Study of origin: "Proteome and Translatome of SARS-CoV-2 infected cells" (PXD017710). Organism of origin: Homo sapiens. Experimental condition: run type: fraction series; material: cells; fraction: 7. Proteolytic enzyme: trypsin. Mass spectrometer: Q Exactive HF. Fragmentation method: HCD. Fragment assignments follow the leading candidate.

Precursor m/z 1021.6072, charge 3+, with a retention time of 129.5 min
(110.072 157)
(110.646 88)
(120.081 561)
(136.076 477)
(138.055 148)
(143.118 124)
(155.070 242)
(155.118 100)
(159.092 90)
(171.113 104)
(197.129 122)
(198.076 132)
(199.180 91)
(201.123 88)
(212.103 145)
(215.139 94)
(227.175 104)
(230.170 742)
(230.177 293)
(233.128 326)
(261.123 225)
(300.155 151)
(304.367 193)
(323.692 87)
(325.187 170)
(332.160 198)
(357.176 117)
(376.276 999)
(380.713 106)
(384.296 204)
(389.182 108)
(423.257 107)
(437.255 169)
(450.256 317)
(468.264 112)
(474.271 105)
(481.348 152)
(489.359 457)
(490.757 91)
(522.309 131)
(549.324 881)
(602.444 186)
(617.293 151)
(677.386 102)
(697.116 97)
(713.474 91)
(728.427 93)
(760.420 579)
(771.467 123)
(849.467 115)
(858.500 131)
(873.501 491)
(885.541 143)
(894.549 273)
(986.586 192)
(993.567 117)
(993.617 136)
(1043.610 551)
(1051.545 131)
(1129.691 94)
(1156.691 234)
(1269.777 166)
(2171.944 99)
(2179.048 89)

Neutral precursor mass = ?
With 1.00728 as the proton mass, (m/z − 1.00728) × 3 = 3061.800 Da.

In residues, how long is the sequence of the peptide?
Its length is 24 residues.

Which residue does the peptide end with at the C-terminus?
K, lysine.

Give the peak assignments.
376.276 is y1 +K[TMT6plex], 489.359 is y2 +L, 602.444 is y3 +L, 894.549 is y5 +YE, 993.617 is y6 +V, 450.256 is b2 +[TMT6plex]-GY, 549.324 is b3 +V, 760.420 is b5 +PN, 873.501 is b6 +L, 986.586 is b7 +L, 1043.610 is b8 +G, 1156.691 is b9 +I, 1269.777 is b10 +I, 713.474 is y4-18, 143.118 is LG-28 internal, 171.113 is LG internal, 197.129 is VP internal, 199.180 is LL-28 internal, 212.103 is PN internal, 227.175 is LL internal, 233.128 is PY-28 internal, 261.123 is PY internal, 300.155 is DLA internal, 325.187 is PNL internal, 332.160 is PYA internal, 357.176 is AGID internal, 389.182 is PYAG internal, 617.293 is PYAGID internal, 136.076 is Imm-Y, 230.170 is tag ion

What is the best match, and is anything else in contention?
1. [TMT6plex]-GYVPNLLGIIPYAGIDLAVYELLK[TMT6plex] - 0.99

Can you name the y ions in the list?
y1, y2, y3, y5 and y6.

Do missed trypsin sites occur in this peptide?
No.

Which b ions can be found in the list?
b2, b3, b5, b6, b7, b8, b9 and b10.